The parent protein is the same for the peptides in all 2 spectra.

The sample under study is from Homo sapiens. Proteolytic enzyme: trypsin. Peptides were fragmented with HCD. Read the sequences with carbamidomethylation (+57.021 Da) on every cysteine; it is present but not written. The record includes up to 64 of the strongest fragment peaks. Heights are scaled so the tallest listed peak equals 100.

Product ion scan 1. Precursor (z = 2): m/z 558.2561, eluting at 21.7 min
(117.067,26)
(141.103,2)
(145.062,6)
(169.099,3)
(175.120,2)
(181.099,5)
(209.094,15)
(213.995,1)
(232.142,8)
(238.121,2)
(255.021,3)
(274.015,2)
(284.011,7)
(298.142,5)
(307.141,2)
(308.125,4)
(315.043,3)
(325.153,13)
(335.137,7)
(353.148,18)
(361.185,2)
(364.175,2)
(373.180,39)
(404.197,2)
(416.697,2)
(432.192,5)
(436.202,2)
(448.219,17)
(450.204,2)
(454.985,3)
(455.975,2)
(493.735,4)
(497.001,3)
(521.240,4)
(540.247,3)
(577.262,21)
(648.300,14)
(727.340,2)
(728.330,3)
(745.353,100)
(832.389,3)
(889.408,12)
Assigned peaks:
ion	m/z
y1 +R	175.120
y2 +G	232.142
y3 +E	361.185
y4 +S	448.219
y5 +E	577.262
y6 +A	648.300
y7 +P	745.353
y7 2+	373.180
y8 +S	832.389
y8 2+	416.697
y9 +G	889.408
y10 2+ +P	493.735
y7-H2O	727.340
y7-NH3	728.330
y7-H2O 2+	364.175
y9-H2O 2+	436.202
b2-H2O	209.094
b4-H2O	353.148
b5-H2O	450.204
b6-H2O	521.240
internal GS-CO	117.067
internal PA-CO	141.103
internal GS	145.062
internal PA	169.099
internal PAE	298.142
Peptide call: EPGSPAESEGR
Estimated confidence: very strong, 99%

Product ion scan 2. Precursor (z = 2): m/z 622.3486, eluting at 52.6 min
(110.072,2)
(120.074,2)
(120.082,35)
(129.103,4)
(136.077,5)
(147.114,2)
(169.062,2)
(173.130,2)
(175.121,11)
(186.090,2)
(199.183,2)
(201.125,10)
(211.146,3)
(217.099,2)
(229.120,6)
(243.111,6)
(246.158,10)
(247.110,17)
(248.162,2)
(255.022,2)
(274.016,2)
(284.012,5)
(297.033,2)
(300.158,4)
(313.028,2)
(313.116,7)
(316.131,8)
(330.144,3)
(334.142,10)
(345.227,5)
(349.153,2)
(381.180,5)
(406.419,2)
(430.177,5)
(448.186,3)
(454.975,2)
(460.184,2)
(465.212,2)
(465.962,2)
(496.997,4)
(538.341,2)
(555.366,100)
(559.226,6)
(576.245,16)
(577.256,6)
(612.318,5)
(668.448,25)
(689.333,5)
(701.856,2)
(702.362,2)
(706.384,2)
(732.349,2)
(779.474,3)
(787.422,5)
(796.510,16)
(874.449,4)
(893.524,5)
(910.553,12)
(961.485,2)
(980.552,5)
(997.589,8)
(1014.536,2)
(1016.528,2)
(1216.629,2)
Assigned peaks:
ion	m/z
y1 +R	175.121
y2 +A	246.158
y3 +V	345.227
y5 +PL	555.366
y6 +I	668.448
y7 +Q	796.510
y8 +N	910.553
y9 +S	997.589
b2 +[+42.0106]-GF	247.110
b3 +S	334.142
b4 +N	448.186
b5 +Q	576.245
b6 +I	689.333
y5-NH3	538.341
y8-NH3	893.524
y9-NH3	980.552
b3-H2O	316.131
b4-H2O	430.177
internal IP	211.146
internal NQ	243.111
internal SNQ	330.144
internal FSN	349.153
imm. F	120.082
Peptide call: [+42.0106]-GFSNQIPLVAR
Estimated confidence: very strong, 99%

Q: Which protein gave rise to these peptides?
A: Signal peptide peptidase-like 2B (SPPL2B, Q8TCT7).

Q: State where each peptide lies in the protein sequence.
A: GFSNQIPLVAR (85-95), EPGSPAESEGR (567-577).

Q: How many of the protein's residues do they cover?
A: The peptides cover 22 of the 592 residues, i.e. 4%.